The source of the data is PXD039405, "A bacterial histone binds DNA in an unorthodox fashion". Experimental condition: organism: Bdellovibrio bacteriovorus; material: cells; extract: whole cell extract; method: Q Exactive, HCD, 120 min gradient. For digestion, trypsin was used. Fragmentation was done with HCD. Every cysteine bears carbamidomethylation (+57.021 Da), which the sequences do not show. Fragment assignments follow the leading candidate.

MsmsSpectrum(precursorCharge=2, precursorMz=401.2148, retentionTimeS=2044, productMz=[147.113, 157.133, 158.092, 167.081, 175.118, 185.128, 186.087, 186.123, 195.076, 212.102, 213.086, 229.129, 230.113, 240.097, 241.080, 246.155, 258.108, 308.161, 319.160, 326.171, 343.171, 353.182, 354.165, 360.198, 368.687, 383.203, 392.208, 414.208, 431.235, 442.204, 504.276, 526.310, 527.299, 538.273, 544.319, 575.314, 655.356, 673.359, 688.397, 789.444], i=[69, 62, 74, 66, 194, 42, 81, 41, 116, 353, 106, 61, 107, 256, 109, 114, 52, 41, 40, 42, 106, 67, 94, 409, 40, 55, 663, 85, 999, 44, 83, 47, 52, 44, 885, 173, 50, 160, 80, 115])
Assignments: 175.118 is y1 +R, 246.155 is y2 +A, 360.198 is y3 +N, 431.235 is y4 +A, 544.319 is y5 +L, 673.359 is y6 +E, 258.108 is b2 +QE, 158.092 is y1-NH3, 229.129 is y2-NH3, 343.171 is y3-NH3, 414.208 is y4-NH3, 655.356 is y6-H2O, 240.097 is b2-H2O, 241.080 is b2-NH3, 353.182 is b3-H2O, 354.165 is b3-NH3, 230.113 is a2, 392.208 is parent-H2O(2+), 157.133 is internal LA-CO, 185.128 is internal LA, 186.087 is internal AN
Best match: QELANAR
Probability correct: 99%
Other candidates: none in contention
Mods: none
Calculated monoisotopic mass: 800.4141 Da
Explained intensity: 74%
Backbone bonds with an ion: 6 of 6
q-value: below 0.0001
Measured neutral mass: 800.415 Da